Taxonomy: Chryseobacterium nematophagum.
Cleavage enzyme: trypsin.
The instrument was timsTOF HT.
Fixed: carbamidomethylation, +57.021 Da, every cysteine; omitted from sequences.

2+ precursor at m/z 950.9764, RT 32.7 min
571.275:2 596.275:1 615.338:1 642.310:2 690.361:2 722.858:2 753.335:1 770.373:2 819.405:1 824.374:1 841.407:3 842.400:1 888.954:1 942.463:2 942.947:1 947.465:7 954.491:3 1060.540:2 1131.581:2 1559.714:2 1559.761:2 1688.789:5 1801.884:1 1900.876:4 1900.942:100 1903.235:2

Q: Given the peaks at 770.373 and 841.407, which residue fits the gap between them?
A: The gap equals 71.034 and corresponds to alanine (A), which has a residue mass of 71.037.

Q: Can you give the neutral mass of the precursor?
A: 1899.938 Da, i.e. (m/z − 1.00728) × 2.

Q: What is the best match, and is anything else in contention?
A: VIEDNAQAIGAEWNDKK (confidence 99%)

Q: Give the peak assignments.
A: y5 (690.361); y6 (819.405); y8 (947.465); y9 (1060.540); y10 (1131.581); y13++ (722.858); y14 (1559.761); y15 (1688.789); y16 (1801.884); b5 (571.275); b6 (642.310); b7 (770.373); b8 (841.407); b9 (954.491); b7-NH3 (753.335); b8-NH3 (824.374); precursor-NH3++ (942.463); precursor (1900.942)

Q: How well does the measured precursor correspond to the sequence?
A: The error is +2.9 ppm, given a calculated m/z of 950.9736.

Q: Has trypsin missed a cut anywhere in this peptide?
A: Cleavage was missed after K16, for a total of 1.